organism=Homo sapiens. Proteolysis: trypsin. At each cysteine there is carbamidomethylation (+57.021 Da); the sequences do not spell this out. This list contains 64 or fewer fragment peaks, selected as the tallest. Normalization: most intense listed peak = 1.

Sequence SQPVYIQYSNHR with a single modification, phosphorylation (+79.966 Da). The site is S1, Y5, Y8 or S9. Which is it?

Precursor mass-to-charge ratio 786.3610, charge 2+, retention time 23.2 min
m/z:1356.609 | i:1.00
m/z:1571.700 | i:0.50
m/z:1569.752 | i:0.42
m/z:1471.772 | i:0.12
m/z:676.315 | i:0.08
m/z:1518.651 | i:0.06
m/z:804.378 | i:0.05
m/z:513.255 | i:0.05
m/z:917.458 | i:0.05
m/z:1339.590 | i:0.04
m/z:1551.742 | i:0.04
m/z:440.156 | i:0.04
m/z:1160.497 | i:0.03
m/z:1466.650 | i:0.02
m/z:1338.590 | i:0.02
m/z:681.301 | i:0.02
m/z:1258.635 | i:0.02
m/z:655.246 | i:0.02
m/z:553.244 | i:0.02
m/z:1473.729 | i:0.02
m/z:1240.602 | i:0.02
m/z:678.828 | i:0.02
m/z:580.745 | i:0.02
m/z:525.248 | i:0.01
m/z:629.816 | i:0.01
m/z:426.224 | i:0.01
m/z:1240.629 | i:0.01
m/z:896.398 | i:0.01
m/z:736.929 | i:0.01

The site is Y5: SQPVY(+79.97)IQYSNHR. Checked against y5 at 676.315, y6 at 804.378 and y7 at 917.458: Y5 fits, no fit for Y8. Ion(s) y8(2+) at 580.745, y8 at 1160.497 and y10 at 1356.609: match for Y5, no match for S1. When tested against y4 at 513.255, y5 at 676.315 and y6 at 804.378, the placement at Y5 holds and the placement at S9 does not.

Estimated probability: 0.99
What each peak is:
* 426.224 = y3
* 440.156 = internal-PVY(+79.97)
* 513.255 = y4
* 553.244 = internal-PVY(+79.97)I
* 580.745 = y8(2+)
* 655.246 = b5
* 676.315 = y5
* 681.301 = internal-PVY(+79.97)IQ
* 804.378 = y6
* 896.398 = b7
* 917.458 = y7
* 1160.497 = y8
* 1338.590 = y10-18
* 1339.590 = y10-17
* 1356.609 = y10
* 1466.650 = y11-18
* 1571.700 = precursor